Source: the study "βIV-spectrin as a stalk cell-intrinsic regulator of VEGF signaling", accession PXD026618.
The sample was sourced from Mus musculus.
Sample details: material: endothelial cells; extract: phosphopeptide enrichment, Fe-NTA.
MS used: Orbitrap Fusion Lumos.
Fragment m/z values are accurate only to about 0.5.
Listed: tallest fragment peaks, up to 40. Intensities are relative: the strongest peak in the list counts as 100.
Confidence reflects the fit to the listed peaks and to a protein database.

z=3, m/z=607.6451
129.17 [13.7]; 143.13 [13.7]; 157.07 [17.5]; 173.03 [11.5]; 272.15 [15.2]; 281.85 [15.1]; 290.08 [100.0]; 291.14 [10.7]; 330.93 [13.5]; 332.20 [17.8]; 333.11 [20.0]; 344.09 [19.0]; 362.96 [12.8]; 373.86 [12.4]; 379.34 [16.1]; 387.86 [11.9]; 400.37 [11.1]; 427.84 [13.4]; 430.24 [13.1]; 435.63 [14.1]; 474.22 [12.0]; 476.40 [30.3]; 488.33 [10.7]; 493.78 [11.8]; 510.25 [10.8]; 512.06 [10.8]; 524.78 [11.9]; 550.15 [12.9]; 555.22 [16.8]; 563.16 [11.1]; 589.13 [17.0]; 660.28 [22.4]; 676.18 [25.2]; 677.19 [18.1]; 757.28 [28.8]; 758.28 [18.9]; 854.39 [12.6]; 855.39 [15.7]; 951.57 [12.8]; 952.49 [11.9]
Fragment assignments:
129.17  a1+
157.07  y1-H2O+
272.15  y2+
290.08  b6-H3PO4++
379.34  y7++
427.84  y8++
435.63  b8++ or b9-H3PO4++
476.40  y9++
524.78  y10++
563.16  y5+
660.28  y6+
676.18  b6+
757.28  y7+
854.39  y8+
951.57  y9+
First choice: RSPS[Phospho]PAPPPPPPPPPPR
Reliability: 65%
Other possibilities: RS[Phospho]PSPAPPPPPPPPPPR, 35%
Same sequence; the site is what is uncertain.
Measured neutral mass: 1819.913 Da